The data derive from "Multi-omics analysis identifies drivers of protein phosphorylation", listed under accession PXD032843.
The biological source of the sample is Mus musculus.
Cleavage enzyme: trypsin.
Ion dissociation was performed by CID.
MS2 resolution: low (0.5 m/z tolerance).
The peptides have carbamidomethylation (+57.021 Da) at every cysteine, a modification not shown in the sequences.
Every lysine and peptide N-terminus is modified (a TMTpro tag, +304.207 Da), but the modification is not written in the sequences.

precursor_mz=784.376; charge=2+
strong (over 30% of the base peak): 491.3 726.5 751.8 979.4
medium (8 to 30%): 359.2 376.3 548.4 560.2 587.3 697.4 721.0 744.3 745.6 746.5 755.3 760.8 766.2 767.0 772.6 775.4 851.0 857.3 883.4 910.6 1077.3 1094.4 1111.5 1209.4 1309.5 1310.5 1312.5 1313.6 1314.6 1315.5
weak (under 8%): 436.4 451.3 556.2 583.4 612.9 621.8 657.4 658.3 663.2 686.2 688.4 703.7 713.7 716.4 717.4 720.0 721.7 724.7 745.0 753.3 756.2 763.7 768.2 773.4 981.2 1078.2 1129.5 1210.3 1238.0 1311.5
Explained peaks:
  359.2 y3 +LAR
  587.3 y5 +LD
  716.4 y6 +E
  910.6 y8 +HG
  1077.3 y9 +S[Phospho]
  376.3 b1 +A
  491.3 b2 +D
  1094.4 b7
  1209.4 b8 +D
  755.3 y7-H2O
  979.4 y9-H3PO4
  560.2 b3-H3PO4
  883.4 b6-H3PO4
  1111.5 b8-H3PO4
  556.2 b8-H3PO4++
  612.9 b9-H3PO4++
  697.4 b4-H3PO4 or b10++
  775.4 prec-H2O++
  756.2 y7-H2O iso1
  1078.2 y9 iso1
  1210.3 b8 iso1
Rank 1: ADS[Phospho]HGELDLAR (near certain, 99%)
Theoretical neutral mass: 1566.7364 Da | Bonds covered: 7 of 10 | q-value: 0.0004